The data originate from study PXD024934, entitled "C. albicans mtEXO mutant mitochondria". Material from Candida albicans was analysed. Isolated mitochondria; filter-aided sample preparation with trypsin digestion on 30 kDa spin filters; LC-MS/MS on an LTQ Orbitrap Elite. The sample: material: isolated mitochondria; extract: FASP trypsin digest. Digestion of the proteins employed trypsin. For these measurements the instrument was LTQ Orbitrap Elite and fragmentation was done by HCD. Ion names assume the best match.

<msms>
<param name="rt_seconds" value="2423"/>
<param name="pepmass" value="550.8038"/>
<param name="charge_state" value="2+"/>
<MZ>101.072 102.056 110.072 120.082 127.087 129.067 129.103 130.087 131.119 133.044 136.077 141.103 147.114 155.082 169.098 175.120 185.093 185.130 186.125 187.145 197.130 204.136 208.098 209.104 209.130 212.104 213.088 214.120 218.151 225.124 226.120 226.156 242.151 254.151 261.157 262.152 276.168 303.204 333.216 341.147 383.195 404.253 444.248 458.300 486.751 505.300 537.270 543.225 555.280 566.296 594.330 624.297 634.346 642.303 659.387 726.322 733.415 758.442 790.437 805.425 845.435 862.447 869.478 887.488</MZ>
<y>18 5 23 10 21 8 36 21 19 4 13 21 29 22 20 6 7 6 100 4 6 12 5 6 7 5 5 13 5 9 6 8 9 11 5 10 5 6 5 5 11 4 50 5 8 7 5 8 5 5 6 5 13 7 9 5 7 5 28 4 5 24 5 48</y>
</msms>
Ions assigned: y1 +K (147.114), y3 +SV (333.216), y4 +A (404.253), y5 +T (505.300), y6 +E (634.346), y7 +V (733.415), y8 +G (790.437), y9 +P (887.488), y9++ (444.248), b2 +NV (214.120), y1-H2O (129.103), y1-NH3 (130.087), y9-H2O (869.478), a2 (186.125), int. PG-CO (127.087), int. PG (155.082), int. VP (197.130), int. VPG (254.151), int. PGVE (383.195), int. PGVETA (555.280), Imm-E (102.056)
First choice: NVPGVETASVK
Confidence: confident, 99%
Elemental formula: C47H81N13O17 | Calculated monoisotopic mass: 1099.5873 Da | Precursor mass error: +5.2 ppm | Bond coverage: 8 of 10 | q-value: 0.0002 | Protein match: Large ribosomal subunit protein uL4 (RPL4B, A0A1D8PFV1) | Taxon: Candida albicans | Observed mass: 1099.593 Da | Order not shown by the fragments: N1-V2, S9-V10